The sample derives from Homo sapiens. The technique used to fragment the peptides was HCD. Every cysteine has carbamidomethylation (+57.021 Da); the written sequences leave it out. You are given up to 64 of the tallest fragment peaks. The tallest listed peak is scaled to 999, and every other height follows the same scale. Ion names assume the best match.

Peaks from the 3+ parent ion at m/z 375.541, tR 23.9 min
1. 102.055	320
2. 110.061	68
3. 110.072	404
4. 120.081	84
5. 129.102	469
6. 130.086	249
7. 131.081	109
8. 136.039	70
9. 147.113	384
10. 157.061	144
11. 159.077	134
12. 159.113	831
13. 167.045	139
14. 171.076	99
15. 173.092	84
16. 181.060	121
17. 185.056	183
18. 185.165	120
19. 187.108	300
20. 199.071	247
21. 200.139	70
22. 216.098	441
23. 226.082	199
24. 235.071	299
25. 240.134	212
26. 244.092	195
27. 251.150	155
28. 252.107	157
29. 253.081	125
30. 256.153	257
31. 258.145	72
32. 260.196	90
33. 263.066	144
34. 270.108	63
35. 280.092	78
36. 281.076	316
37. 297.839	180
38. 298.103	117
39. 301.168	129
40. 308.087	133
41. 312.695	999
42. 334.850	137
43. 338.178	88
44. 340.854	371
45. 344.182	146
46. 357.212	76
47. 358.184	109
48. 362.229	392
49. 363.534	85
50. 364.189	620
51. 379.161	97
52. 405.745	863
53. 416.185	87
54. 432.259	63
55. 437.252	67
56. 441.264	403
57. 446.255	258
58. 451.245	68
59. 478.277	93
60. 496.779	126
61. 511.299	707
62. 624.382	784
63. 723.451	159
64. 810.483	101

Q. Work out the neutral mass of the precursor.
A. Mass (neutral) 1123.601 Da, computed as (m/z − 1.00728) × 3.

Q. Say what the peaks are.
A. y1 +K at 147.113, y2 +L at 260.196, y4 +HN at 511.299, y4^2 at 256.153, y5 +L at 624.382, y5^2 at 312.695, y6 +V at 723.451, y6^2 at 362.229, y7 +S at 810.483, y7^2 at 405.745, y8^2 +A at 441.264, b2 +NE at 244.092, y1-H2O at 129.102, y1-NH3 at 130.086, y3-NH3 at 357.212, y8-H2O^2 at 432.259, y9-H2O^2 at 496.779, b2-H2O at 226.082, b3-NH3 at 298.103, a2 at 216.098, internal AS-CO at 131.081, internal AS at 159.077, internal SV-CO at 159.113, internal SV at 187.108, internal ASV-H2O at 240.134, internal LH at 251.150, internal HN at 252.107, internal ASV at 258.145, internal SVLH at 437.252, internal LHNL at 478.277, Imm-E at 102.055, Imm-H at 110.072

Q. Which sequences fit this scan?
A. NEASVLHNLK (confidence 99%)

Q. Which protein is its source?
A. Myosin-10 (MYH10, P35580), residues 97 to 106 (not unique: other genes encoding it, 1).

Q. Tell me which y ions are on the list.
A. y1, y2, y4, y5, y6, y7 and y8.

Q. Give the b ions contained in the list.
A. b2.